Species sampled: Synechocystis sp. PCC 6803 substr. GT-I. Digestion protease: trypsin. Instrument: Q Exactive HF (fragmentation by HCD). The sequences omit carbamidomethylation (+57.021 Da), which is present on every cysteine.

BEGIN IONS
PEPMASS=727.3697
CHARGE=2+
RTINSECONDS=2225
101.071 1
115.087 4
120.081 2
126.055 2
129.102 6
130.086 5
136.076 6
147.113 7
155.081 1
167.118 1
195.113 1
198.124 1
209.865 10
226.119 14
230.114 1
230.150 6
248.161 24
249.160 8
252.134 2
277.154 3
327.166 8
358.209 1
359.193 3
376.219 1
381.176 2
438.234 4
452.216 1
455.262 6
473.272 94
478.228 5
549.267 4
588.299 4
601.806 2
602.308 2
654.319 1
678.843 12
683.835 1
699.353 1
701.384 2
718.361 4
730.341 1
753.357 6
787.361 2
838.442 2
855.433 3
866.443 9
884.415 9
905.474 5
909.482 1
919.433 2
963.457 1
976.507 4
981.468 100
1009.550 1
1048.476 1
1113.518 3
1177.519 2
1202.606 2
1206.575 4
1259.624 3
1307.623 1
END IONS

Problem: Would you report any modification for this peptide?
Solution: Nope.

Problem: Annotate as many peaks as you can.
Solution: y1 147.11, y2 248.16, y3 376.22, y4 473.27, y5 588.30, y6 701.38, y8 905.47, y9 976.51, y11 1202.61, y11^2 601.81, y12 1259.62, y13^2 678.84, b2 195.11, b3 252.13, b5 478.23, b6 549.27, b8 753.36, b9 866.44, b10 981.47, b12 1206.58, b13 1307.62, y1-H2O 129.10, y1-NH3 130.09, y2-H2O 230.15, y3-H2O 358.21, y3-NH3 359.19, y4-H2O 455.26, b10-H2O 963.46, a2 167.12, a9 838.44, parent-H2O^2 718.36, int(PG) 155.08, int(PQ-CO) 198.12, int(PQ) 226.12, int(QT) 230.11, int(PQT) 327.17, int(PGPE) 381.18, int(PGPEA) 452.22, Imm-Q 101.07, Imm-F 120.08, y11^2+i 602.31

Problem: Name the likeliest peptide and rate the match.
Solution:
1. PPGPEAGFIDPQTK [99%]

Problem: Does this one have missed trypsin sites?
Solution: No missed sites.

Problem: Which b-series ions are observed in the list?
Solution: b2, b3, b5, b6, b8, b9, b10, b12 and b13.

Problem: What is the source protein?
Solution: Putative thylakoid lumen peptidyl-prolyl cis-trans isomerase sll0408 (sll0408, Q55118), residues 247 to 260.

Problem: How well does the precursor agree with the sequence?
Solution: A theoretical m/z of 727.3697 puts the error at 0.0 ppm.